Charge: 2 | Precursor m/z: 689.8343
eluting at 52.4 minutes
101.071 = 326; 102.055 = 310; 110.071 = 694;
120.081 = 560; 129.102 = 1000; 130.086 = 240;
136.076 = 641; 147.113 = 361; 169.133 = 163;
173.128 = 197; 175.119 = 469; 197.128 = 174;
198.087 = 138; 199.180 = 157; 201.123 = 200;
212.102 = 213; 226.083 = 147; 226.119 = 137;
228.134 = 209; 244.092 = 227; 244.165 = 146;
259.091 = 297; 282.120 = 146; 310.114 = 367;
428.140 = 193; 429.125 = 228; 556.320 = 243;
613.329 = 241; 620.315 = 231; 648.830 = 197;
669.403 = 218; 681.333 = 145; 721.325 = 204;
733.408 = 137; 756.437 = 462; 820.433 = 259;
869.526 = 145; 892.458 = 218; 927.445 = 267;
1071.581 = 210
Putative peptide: QDSDLSLANLM(ox)R - 0.90
Mods: oxidation on M11
Precursor mass error: -1.3 ppm
Intensity explained: 30%
Cleavages seen: 5 of 11
Source protein: Nucleoporin Nup188 (Nup188, A0A0B4K859)
Position in protein: 1460-1471
Peak annotations: 101.071 is a1; 175.119 is y1; 226.083 is b2-18; 244.092 is b2; 428.140 is b4-18; 429.125 is b4-17; 556.320 is y5-64; 620.315 is y5; 669.403 is y6-64; 733.408 is y6; 756.437 is y7-64; 820.433 is y7; 1071.581 is y10-64

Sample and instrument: Sampled organism(s): Drosophila melanogaster. Proteolysis: trypsin. Acquired on Q Exactive with HCD.